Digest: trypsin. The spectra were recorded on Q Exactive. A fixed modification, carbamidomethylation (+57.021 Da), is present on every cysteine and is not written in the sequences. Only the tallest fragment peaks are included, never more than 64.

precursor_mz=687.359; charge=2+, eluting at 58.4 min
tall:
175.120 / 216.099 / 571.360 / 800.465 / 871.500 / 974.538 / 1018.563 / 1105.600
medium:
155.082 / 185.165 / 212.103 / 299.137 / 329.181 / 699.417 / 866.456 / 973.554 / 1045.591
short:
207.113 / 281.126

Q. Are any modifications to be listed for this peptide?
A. None to report.

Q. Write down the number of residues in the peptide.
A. Residue count: 13.

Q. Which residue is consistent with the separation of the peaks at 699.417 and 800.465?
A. The separation is 101.048, consistent with threonine (T) at residue mass 101.048.

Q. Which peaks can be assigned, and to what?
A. 155.082 -> b2, 175.120 -> y1, 212.103 -> int PN, 281.126 -> int PNS-H2O, 299.137 -> int PNS, 571.360 -> y5, 699.417 -> y6, 800.465 -> y7, 871.500 -> y8, 1018.563 -> y9, 1105.600 -> y10

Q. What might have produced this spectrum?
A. GPNSFATQPSIVR - 99%

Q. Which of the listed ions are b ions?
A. b2.

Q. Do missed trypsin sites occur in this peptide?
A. No site was missed.

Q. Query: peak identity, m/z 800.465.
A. mz=800.465; ion=y7; description=the last 7 residues (TQPSIVR), charge 1+

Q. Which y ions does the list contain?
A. y1, y5, y6, y7, y8, y9 and y10.